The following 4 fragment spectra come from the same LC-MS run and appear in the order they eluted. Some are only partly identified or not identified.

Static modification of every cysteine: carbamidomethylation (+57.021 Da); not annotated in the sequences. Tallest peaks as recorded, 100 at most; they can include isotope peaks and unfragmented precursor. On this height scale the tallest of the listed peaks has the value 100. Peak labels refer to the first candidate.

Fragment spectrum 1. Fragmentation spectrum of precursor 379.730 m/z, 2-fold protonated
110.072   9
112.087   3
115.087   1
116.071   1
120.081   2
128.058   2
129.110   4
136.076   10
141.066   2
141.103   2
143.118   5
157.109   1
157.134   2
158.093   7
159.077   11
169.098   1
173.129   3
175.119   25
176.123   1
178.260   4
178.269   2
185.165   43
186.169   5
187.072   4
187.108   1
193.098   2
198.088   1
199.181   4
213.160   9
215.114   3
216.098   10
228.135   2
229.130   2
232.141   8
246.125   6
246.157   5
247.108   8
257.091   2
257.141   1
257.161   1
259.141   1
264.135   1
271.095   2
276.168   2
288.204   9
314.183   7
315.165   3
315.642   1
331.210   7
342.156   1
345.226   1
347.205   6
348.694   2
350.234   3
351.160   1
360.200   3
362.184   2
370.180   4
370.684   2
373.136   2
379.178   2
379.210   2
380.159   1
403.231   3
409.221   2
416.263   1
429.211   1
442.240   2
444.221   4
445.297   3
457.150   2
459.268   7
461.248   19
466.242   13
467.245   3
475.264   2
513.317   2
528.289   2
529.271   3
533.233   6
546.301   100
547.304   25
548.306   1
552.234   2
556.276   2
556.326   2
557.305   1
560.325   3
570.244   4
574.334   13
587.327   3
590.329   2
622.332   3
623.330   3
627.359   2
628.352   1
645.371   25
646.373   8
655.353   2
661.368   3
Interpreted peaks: 175.119 -> y1 +R, 232.141 -> y2 +G, 331.210 -> y3 +V, 459.268 -> y4 +Q, 546.301 -> y5 +S, 645.371 -> y6 +V, 213.160 -> b2 +IV, 157.109 -> y1-H2O, 158.093 -> y1-NH3, 215.114 -> y2-NH3, 314.183 -> y3-NH3, 442.240 -> y4-NH3, 528.289 -> y5-H2O, 529.271 -> y5-NH3, 627.359 -> y6-H2O, 185.165 -> a2, 169.098 -> VS-H2O internal, 187.108 -> VS internal, 198.088 -> SQ-H2O internal, 216.098 -> SQ internal, 228.135 -> QV internal, 315.165 -> VSQ internal, 112.087 -> R-NH3 immonium, 176.123 -> y1 iso1, 186.169 -> a2 iso1, 547.304 -> y5 iso1, 548.306 -> y5 iso2, 646.373 -> y6 iso1
Peptide call: IVSQVGR [95%]

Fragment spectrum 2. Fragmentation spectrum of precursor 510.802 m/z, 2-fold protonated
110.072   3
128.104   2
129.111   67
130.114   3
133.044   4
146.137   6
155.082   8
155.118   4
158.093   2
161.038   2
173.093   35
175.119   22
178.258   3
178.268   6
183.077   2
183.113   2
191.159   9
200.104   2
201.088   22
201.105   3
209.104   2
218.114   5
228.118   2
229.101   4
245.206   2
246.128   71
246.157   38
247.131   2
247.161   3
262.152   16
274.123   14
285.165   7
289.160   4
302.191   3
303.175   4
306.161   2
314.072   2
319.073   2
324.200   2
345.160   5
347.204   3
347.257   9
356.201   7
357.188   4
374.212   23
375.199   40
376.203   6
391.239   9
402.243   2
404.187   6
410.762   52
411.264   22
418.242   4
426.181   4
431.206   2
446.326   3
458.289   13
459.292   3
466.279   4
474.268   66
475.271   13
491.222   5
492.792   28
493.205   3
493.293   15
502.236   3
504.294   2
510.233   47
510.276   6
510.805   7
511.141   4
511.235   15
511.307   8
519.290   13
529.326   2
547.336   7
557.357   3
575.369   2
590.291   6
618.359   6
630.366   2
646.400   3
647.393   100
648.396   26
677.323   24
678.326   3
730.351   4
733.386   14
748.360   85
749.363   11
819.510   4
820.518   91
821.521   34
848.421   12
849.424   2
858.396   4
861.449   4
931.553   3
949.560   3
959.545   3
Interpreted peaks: no ion series assigned
Peptide call: unknown

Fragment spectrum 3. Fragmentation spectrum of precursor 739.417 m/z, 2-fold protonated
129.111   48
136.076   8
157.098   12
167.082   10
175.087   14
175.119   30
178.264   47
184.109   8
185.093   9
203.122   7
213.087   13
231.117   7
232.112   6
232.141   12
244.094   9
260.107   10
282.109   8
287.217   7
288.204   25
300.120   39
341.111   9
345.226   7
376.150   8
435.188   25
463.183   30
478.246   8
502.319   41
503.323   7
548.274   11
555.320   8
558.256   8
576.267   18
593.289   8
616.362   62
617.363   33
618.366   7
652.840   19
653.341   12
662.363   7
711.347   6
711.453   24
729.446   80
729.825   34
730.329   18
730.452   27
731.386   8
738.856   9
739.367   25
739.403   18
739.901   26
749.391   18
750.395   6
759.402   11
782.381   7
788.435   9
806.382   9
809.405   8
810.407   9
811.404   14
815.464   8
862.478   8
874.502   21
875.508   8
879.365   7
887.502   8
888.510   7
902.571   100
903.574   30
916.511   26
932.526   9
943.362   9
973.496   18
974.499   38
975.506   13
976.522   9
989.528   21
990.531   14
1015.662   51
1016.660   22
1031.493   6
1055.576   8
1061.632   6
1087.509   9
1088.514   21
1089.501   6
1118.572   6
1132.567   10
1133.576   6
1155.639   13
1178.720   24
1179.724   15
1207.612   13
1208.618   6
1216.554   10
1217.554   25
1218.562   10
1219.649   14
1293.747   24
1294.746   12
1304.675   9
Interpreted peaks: no ion series assigned
Peptide call: unidentified

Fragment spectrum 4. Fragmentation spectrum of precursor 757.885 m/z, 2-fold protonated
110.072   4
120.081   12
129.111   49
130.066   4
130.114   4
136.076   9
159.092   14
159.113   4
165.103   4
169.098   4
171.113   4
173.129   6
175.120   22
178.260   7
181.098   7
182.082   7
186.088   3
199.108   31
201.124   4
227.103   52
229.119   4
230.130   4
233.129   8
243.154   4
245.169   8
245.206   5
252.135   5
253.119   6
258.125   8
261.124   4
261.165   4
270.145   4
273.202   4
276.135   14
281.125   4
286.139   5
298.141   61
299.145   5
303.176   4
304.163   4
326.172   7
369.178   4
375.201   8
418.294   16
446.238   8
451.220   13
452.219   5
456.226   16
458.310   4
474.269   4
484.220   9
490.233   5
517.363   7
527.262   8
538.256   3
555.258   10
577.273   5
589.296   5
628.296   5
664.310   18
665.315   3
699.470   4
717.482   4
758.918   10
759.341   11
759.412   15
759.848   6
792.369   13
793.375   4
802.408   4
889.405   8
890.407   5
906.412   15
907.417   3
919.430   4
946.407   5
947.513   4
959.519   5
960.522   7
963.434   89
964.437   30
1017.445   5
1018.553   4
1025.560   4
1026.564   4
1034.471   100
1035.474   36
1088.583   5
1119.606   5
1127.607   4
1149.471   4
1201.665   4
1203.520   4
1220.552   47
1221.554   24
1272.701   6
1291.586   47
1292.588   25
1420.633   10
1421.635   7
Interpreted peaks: no ion series assigned
Peptide call: not identified

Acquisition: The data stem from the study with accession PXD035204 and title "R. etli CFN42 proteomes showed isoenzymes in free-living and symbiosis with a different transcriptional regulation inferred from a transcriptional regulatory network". The analysed material came from Rhizobium etli CFN 42. Experimental condition: strain: CFN42; material: free-living cells; setting: free-living culture; time: 6 h growth; medium: minimal medium with ammonium chloride and succinate. Proteolysis was carried out with trypsin. MS/MS on LTQ, fragmentation by HCD.